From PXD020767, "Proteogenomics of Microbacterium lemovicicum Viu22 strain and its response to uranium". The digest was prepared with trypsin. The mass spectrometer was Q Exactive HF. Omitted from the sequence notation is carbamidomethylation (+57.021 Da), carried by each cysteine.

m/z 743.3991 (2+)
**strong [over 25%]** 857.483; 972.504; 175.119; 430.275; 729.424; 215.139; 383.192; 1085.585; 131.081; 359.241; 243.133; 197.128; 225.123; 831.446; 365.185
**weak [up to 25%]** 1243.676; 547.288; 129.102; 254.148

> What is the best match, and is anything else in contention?
1. ELGTLDGAIADAIAR - 0.99

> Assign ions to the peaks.
857.483 -> y9; 972.504 -> y10; 175.119 -> y1; 430.275 -> y4; 729.424 -> y7; 215.139 -> a2; 383.192 -> b4-H2O; 1085.585 -> y11; 359.241 -> y3; 243.133 -> b2; 225.123 -> b2-H2O; 1243.676 -> y13

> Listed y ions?
y1, y3, y4, y7, y9, y10, y11 and y13.

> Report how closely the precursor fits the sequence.
The calculated m/z equals 743.3990; accordingly, the error equals +0.1 ppm.